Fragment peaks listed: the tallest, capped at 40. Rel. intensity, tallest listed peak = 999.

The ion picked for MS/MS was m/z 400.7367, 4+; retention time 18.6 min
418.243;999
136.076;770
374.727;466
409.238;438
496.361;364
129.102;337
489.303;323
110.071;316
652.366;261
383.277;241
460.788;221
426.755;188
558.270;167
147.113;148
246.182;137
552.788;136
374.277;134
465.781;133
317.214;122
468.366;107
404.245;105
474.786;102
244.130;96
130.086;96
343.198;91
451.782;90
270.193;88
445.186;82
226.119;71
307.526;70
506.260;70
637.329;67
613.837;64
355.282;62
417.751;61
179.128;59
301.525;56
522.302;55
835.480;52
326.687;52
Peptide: RLIIHDSIYDKVK
Assignment confidence: 0.99
Alternative assignments: none
Modifications: none
Formula: C73H122N20O20
Monoisotopic mass: 1598.9144 Da
Mass error: +2.0 ppm
Organism: Cellulophaga lytica
Observed mass: 1598.918 Da
Assignments: immonium H = 110.07 | y1-H2O+ = 129.10 | y1-NH3+ = 130.09 | immonium Y = 136.08 | y1+ = 147.11 | y3-NH3++ = 179.13 | internal-DK = 244.13 | y2+ = 246.18 | b2+ = 270.19 | b5++ = 317.21 | y5++ = 326.69 | internal-DKV = 343.20 | a3+ = 355.28 | y3+ = 374.28 | b6++ = 374.73 | b3+ = 383.28 | b7-H2O++ = 409.24 | b7++ = 418.24 | b8-H2O++ = 465.78 | a4+ = 468.37 | b8++ = 474.79 | y4+ = 489.30 | b4+ = 496.36 | internal-YDKV = 506.26 | y9++ = 552.79 | b10++ = 613.84 | y5+ = 652.37 | b7+ = 835.48

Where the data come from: Organisms in this study: Cellulophaga lytica and Pseudosulfitobacter pseudonitzschiae. The proteins were cleaved with trypsin. Instrument = Orbitrap Exploris 480; fragmentation = HCD.